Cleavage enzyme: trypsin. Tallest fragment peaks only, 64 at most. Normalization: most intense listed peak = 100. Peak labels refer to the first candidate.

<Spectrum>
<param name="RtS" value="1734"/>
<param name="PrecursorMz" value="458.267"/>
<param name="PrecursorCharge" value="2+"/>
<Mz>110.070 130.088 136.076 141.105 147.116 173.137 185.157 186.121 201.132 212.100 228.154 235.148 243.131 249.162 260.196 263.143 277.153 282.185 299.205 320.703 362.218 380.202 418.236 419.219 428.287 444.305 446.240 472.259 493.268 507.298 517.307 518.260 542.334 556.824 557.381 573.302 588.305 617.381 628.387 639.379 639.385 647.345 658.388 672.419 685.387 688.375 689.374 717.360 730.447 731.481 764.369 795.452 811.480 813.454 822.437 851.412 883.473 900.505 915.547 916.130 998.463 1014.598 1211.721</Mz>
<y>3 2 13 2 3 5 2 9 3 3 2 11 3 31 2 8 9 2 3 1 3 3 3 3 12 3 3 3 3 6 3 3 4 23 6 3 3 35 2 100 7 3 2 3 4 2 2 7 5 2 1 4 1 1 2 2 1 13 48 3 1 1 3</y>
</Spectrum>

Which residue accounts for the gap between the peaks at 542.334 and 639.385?
Delta = 97.051; match: proline (P) (residue mass 97.053).

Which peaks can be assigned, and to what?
{"260.20": "y2 +LK", "428.29": "y4 +PA", "542.33": "y5 +N", "639.39": "y6 +P", "277.15": "b2 +YL", "130.09": "y1-NH3", "249.16": "a2", "136.08": "imm Y"}

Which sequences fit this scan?
YLPNPALK (near certain)